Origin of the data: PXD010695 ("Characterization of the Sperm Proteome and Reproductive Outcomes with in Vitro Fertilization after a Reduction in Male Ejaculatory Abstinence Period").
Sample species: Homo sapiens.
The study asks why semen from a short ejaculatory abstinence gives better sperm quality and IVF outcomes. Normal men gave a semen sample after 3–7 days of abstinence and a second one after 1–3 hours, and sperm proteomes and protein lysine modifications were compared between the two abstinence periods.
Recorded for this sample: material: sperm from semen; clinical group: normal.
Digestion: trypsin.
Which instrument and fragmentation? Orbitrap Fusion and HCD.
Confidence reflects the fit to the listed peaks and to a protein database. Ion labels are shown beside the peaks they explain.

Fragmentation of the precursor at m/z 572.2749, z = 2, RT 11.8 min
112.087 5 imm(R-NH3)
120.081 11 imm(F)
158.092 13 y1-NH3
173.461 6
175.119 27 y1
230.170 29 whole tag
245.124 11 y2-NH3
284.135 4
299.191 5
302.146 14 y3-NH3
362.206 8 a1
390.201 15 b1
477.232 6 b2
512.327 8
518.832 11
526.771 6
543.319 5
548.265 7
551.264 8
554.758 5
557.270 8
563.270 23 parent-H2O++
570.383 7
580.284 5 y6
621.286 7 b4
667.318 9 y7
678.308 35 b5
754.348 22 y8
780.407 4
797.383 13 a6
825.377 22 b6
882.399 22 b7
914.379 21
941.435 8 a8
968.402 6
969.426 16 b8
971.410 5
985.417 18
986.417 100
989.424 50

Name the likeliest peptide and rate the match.
[TMT6plex]-C[Carbamidomethyl]SSGGFGSR 99%

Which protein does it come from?
Keratin, type II cytoskeletal 4 (KRT4, P19013), residues 42 to 50.

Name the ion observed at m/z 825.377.
The peak at m/z 825.377 is b6: the first 6 residues (CSSGGF), charge 1+.

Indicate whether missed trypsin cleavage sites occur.
Zero.

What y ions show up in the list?
y1, y6, y7 and y8.